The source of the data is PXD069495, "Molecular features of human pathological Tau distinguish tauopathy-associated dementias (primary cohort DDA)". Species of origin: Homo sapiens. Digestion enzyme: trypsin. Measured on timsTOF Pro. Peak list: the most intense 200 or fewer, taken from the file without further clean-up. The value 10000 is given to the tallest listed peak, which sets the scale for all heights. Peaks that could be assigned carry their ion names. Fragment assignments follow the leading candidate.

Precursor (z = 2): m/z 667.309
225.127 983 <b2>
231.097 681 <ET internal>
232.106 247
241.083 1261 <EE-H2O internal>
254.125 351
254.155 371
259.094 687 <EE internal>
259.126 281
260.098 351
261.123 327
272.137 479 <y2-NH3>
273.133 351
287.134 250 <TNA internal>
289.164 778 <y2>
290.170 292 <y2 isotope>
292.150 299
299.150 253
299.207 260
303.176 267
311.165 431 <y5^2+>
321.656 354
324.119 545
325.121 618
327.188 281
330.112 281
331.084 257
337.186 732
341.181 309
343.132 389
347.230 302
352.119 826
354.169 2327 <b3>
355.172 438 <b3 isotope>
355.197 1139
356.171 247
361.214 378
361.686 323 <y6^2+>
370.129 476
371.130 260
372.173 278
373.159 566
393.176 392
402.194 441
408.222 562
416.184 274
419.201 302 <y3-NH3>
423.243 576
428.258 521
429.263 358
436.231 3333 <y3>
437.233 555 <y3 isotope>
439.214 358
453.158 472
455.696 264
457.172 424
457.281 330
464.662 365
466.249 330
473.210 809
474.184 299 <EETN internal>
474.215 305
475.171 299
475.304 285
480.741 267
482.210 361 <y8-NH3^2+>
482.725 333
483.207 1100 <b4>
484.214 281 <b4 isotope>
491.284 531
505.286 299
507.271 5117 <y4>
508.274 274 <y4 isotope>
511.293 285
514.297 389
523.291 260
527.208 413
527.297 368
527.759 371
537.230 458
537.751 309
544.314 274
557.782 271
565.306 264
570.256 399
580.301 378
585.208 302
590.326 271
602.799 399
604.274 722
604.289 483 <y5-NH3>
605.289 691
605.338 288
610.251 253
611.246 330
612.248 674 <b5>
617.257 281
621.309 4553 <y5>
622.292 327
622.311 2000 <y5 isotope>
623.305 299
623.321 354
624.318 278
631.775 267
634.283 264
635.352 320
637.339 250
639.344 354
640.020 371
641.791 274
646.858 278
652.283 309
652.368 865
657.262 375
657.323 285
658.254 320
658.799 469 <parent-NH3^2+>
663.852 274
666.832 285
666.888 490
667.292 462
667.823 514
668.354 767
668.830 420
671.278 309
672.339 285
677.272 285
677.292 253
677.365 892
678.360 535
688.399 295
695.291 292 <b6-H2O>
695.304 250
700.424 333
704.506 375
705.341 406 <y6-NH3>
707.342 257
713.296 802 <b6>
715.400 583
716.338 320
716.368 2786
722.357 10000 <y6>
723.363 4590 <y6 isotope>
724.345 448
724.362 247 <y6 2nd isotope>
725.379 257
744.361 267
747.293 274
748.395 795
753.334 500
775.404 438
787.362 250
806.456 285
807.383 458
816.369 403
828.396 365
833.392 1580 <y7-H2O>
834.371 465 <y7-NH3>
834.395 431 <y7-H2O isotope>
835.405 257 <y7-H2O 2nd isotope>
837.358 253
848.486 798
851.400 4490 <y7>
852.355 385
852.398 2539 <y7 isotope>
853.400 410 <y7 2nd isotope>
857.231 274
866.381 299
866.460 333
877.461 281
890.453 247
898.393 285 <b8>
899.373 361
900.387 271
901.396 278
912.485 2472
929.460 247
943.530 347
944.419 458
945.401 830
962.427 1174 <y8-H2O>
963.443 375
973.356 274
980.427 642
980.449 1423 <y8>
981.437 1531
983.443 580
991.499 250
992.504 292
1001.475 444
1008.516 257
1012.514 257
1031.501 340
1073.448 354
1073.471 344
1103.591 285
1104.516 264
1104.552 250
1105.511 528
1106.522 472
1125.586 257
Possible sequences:
1. [Glu->pyro-Glu]-ELEEETNAFNR: 0.75
Neutral mass: 1332.603 Da